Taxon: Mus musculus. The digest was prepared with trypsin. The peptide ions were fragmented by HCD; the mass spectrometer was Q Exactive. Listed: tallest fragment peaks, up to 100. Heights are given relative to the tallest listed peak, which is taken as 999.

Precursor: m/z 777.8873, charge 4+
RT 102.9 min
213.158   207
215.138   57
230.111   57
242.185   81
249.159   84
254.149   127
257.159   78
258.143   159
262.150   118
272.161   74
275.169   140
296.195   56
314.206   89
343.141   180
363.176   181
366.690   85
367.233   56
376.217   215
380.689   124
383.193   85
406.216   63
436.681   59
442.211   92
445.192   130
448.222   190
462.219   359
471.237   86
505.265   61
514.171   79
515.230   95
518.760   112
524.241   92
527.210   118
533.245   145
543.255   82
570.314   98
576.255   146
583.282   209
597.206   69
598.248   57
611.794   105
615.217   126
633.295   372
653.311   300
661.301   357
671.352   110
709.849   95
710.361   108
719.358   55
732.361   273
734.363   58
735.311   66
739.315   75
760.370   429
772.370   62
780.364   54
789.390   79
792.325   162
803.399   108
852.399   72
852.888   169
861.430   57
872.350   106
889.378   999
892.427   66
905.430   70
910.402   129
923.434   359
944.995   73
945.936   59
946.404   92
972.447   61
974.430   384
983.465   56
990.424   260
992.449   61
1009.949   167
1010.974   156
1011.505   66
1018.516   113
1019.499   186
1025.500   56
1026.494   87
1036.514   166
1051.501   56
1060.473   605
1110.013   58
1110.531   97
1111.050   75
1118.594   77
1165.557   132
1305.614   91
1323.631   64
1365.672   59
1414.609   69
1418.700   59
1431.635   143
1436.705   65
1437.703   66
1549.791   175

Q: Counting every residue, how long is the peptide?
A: Residue count: 28.

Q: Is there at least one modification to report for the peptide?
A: Yes, the peptide bears trioxidation on C25.

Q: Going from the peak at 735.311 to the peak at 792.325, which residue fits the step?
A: Observed 57.014, residue mass 57.021, matched to glycine (G).

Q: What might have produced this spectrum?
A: ALSDHHVYLEGTLLKPNMVTPGHAC[Trioxidation]TQK
Probability correct: 90%
Also possible: none in contention

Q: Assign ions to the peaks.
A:
  275.17 y2
  376.22 y3
  527.21 y4
  598.25 y5
  735.31 y6
  792.33 y7
  889.38 y8
  445.19 y8^2
  990.42 y9
  1431.64 y13
  780.36 y14^2
  272.16 b3
  524.24 b5
  661.30 b6
  760.37 b7
  380.69 b7^2
  923.43 b8
  462.22 b8^2
  1036.51 b9
  518.76 b9^2
  1165.56 b10
  583.28 b10^2
  611.79 b11^2
  1323.63 b12
  1436.71 b13
  1549.79 b14
  945.00 b17^2
  257.16 y2-H2O
  258.14 y2-NH3
  872.35 y8-NH3
  436.68 y8-NH3^2
  1414.61 y13-NH3
  254.15 b3-H2O
  1305.61 b12-H2O
  653.31 b12-H2O^2
  1418.70 b13-H2O
  709.85 b13-H2O^2
  215.14 internal-TL
  230.11 internal-TQ
  242.19 internal-LK
  343.14 internal-PNM
  363.18 internal-PGHA
  442.21 internal-PNMV
  471.24 internal-KPNM
  505.27 internal-VYLE
  514.17 internal-PGHAC[Trioxidation]
  543.26 internal-PNMVT
  615.22 internal-PGHAC[Trioxidation]T
  1437.70 b13 M+1

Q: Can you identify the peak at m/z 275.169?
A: The ion y2 accounts for m/z 275.169: the last 2 residues (QK), charge 1+.

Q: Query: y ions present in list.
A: y2, y3, y4, y5, y6, y7, y8, y9, y13 and y14.